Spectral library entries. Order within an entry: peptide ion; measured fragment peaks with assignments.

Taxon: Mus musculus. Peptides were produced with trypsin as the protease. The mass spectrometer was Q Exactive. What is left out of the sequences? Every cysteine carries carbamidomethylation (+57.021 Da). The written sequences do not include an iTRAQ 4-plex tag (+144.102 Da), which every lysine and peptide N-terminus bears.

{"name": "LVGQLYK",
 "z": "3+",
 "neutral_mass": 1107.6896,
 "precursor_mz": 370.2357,
 "msms": [
  {"Mz": 101.071, "intensity": 43, "label": "imm. Q"},
  {"Mz": 110.071, "intensity": 37},
  {"Mz": 119.049, "intensity": 54},
  {"Mz": 120.081, "intensity": 125},
  {"Mz": 127.087, "intensity": 28},
  {"Mz": 129.066, "intensity": 32},
  {"Mz": 136.076, "intensity": 696, "label": "imm. Y"},
  {"Mz": 141.066, "intensity": 29},
  {"Mz": 145.108, "intensity": 351, "label": "whole tag"},
  {"Mz": 158.092, "intensity": 42},
  {"Mz": 159.092, "intensity": 54},
  {"Mz": 165.137, "intensity": 55},
  {"Mz": 175.119, "intensity": 118},
  {"Mz": 197.128, "intensity": 74},
  {"Mz": 230.198, "intensity": 154, "label": "a1"},
  {"Mz": 246.156, "intensity": 70},
  {"Mz": 246.193, "intensity": 95},
  {"Mz": 254.150, "intensity": 29},
  {"Mz": 258.193, "intensity": 383, "label": "b1"},
  {"Mz": 266.999, "intensity": 26},
  {"Mz": 285.010, "intensity": 78},
  {"Mz": 289.210, "intensity": 42},
  {"Mz": 291.215, "intensity": 1000, "label": "y1"},
  {"Mz": 292.178, "intensity": 39},
  {"Mz": 301.199, "intensity": 53},
  {"Mz": 329.267, "intensity": 47, "label": "a2"},
  {"Mz": 357.261, "intensity": 169, "label": "b2"},
  {"Mz": 359.240, "intensity": 39},
  {"Mz": 374.216, "intensity": 34},
  {"Mz": 391.246, "intensity": 38},
  {"Mz": 409.219, "intensity": 50},
  {"Mz": 414.283, "intensity": 294, "label": "b3"},
  {"Mz": 425.214, "intensity": 51},
  {"Mz": 431.310, "intensity": 323},
  {"Mz": 454.278, "intensity": 647, "label": "y2"},
  {"Mz": 514.348, "intensity": 102, "label": "a4"},
  {"Mz": 540.241, "intensity": 31},
  {"Mz": 542.342, "intensity": 220, "label": "b4"},
  {"Mz": 567.363, "intensity": 45, "label": "y3"},
  {"Mz": 610.405, "intensity": 36}
]}
ID confidence: 0.99